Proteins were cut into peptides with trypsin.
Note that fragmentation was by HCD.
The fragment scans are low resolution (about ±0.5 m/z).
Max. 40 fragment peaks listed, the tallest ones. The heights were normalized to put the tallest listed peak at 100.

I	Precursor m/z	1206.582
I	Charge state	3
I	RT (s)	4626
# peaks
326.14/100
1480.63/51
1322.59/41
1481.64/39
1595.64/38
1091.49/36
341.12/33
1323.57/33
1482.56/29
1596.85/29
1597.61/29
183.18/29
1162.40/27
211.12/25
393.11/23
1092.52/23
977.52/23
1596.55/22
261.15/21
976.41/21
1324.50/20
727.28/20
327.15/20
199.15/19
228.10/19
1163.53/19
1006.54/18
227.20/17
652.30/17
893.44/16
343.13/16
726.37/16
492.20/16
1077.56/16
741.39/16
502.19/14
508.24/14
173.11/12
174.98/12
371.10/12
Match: unassigned
Observed mass: 3616.724 Da